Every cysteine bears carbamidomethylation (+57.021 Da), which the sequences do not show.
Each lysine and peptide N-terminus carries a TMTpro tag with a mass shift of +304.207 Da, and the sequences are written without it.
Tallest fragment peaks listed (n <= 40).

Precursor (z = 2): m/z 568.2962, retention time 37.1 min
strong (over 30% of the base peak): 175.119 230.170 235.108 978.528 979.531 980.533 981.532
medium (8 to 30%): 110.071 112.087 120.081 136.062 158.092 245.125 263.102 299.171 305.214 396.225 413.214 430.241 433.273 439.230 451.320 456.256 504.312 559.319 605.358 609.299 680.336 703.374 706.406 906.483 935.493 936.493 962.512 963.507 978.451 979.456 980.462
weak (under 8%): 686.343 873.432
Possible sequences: {"GCSAPPSR": "fairly confident, 90%"}
Elemental formula: C40[13C]7H79N13[15N]2O15S; Precursor error: +0.2 ppm; Matched intensity: 23%; Bond coverage: 3 of 7; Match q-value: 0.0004; Precursor neutral mass: 1134.578 Da
Peak assignments: y1 (175.12); y4-NH3 (439.23); cleaved tag (305.21); y1-NH3 (158.09); y4 (456.26); b4 (680.34); R-NH3 immonium (112.09); b3 (609.30); y2-NH3 (245.13)
Likely co-fragmented peptide: QATTPASR [z=2] - y4 (430.24); b2 (504.31); b3 (605.36); y7 (703.37); b4 (706.41)

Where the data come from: Sample origin: Homo sapiens. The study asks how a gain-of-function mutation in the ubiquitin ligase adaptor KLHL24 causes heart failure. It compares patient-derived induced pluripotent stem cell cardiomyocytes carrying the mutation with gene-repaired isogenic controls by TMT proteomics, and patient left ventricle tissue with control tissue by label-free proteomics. Digestion protease: trypsin. Mass spectrometer Orbitrap Exploris 480, fragmentation HCD.